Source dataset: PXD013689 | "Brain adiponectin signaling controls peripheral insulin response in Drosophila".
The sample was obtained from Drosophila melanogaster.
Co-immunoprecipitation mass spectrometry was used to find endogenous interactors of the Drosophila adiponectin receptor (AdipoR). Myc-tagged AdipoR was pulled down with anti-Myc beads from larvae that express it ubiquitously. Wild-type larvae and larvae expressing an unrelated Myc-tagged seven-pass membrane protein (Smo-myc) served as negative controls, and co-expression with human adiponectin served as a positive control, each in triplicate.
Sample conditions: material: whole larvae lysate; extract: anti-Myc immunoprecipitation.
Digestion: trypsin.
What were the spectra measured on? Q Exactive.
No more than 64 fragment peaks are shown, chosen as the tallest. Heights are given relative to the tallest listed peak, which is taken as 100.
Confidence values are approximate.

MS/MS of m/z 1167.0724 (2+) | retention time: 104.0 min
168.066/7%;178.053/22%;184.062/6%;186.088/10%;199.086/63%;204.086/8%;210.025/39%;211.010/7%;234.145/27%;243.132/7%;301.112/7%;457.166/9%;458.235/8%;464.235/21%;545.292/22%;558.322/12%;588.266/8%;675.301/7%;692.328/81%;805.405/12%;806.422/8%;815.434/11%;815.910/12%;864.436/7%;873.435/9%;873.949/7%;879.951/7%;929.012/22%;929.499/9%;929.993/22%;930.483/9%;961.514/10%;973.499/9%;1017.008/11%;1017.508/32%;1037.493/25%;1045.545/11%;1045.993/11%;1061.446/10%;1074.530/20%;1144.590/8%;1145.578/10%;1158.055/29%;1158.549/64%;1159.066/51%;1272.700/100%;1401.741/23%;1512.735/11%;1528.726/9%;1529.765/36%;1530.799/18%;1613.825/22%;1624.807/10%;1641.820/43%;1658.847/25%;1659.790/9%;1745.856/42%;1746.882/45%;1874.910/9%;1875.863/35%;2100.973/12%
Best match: NADSSLSEQEPTLRIPMTESK 99%
Elemental formula: C96H161N27O38S
Theoretical neutral mass: 2332.1217 Da
Precursor mass error: +3.7 ppm
Bonds covered: 13 of 20
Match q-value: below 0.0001
Protein match: Eukaryotic translation initiation factor 3 subunit I (eIF3i, O02195)
Species: Drosophila melanogaster
Residues whose order the peaks leave open: N1-A2, E8-Q9, P11-L13, P16-M17, T18-E19, S20-K21
Labelled peaks: b2 at 186.088, y2 at 234.145, b3 at 301.112, b5-H2O at 457.166, y4 at 464.235, b6 at 588.266, b7 at 675.301, y6 at 692.328, y7 at 805.405, y15-H2O++ at 864.436, y15++ at 873.435, y16++ at 929.993, y8 at 961.514, y17++ at 973.499, y18++ at 1017.008, b10 at 1061.446, y19++ at 1074.530, parent-H2O++ at 1158.055, parent-NH3++ at 1158.549, y11 at 1272.700, y12 at 1401.741, b14 at 1528.726, b15 at 1641.820, y14 at 1658.847, y15 at 1745.856